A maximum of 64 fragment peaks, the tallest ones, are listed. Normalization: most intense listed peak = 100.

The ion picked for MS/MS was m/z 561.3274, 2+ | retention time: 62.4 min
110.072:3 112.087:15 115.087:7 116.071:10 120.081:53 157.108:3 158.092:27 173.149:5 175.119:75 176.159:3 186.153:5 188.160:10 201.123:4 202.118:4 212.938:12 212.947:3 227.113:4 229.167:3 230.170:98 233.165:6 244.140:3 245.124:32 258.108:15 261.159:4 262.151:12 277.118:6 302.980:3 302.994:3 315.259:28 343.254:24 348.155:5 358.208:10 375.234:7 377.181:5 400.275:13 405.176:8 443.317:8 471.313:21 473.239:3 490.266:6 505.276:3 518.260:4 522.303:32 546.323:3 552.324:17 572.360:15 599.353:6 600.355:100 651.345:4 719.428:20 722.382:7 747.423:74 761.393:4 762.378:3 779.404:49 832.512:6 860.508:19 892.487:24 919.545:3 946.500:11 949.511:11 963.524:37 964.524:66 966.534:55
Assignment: [TMT6plex]-IGAEFLSR (confidence 99%)
Mods: a TMT 6/10/11-plex tag on the N-terminus
Calculated mass: 1120.6443 Da
Matched intensity: 73%
Backbone bonds with an ion: 7 of 7
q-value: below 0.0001
Neutral mass: 1120.640 Da
Residues whose order the peaks leave open: none
Annotated peaks:
175.119,y1 +R
262.151,y2 +S
375.234,y3 +L
522.303,y4 +F
651.345,y5 +E
722.382,y6 +A
779.404,y7 +G
343.254,b1 +[TMT6plex]-I
400.275,b2 +G
471.313,b3 +A
600.355,b4 +E
747.423,b5 +F
860.508,b6 +L
157.108,y1-H2O
158.092,y1-NH3
244.140,y2-H2O
245.124,y2-NH3
358.208,y3-NH3
505.276,y4-NH3
761.393,y7-H2O
762.378,y7-NH3
315.259,a1
443.317,a3
572.360,a4
719.428,a5
832.512,a6
552.324,precursor-H2O^2
201.123,int. LS
233.165,int. FL-CO
258.108,int. GAE
261.159,int. FL
277.118,int. EF
348.155,int. AEF
405.176,int. GAEF
112.087,immonium R-NH3
120.081,immonium F
230.170,intact tag

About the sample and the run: Sample species: Equus caballus. The sample: strain: Warmblood; material: gluteus medius muscle; mixed groups: myofibrillar myopathy and control horses in one TMT10 set; extract: RIPA buffer protein extract, tryptic peptides. The protease here was trypsin. The instrument was Q Exactive HF.